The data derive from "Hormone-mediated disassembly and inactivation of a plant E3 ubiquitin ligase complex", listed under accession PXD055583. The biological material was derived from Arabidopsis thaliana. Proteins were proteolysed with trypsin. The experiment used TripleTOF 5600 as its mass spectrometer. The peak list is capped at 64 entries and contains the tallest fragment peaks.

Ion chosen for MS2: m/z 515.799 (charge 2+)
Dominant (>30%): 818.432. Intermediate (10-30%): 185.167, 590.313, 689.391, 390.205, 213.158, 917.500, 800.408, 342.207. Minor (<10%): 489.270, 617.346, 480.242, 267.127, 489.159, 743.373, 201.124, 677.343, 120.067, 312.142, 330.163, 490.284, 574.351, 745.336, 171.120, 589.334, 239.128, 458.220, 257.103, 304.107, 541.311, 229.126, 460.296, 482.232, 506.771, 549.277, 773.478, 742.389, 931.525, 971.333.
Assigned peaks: 185.167 a2, 201.124 int(VT), 213.158 b2, 342.207 b3, 390.205 y3, 489.270 y4, 590.313 y5, 689.391 y6, 800.408 y7-H2O, 818.432 y7, 917.500 y8
First choice: LVEVTVNEK (prob. 0.99)
Modified residues: none
Formula: C45H79N11O16
Intensity explained: 70%
Cleavages seen: 6 of 8
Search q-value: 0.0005
Neutral mass: 1029.583 Da
Stretches of unproven order: N7-K9